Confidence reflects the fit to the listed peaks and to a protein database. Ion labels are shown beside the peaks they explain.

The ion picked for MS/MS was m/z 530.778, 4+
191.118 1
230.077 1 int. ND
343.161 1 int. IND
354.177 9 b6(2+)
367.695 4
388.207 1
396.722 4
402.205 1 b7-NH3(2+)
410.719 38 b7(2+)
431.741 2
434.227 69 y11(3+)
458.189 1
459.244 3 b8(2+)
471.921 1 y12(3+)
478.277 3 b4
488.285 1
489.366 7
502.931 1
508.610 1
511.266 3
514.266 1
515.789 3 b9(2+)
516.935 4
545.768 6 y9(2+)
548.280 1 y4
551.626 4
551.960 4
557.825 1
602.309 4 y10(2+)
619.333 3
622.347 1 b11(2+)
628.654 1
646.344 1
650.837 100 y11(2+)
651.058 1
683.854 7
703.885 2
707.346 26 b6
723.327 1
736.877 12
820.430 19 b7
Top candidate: HQVINDLPLGRN[Deamidated]VDEMLR
Match confidence: 0.85
Mods: deamidation on N12
Chemical formula: C90H150N28O29S
Matched intensity: 80%
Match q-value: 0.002
Residues whose order the peaks leave open: H1-I4, N5-D6, G10-R11, N12-D14, E15-R18

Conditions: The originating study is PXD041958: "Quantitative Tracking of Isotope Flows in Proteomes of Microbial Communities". The protease used was trypsin. Instrument and fragmentation method: LTQ Orbitrap Velos, CID.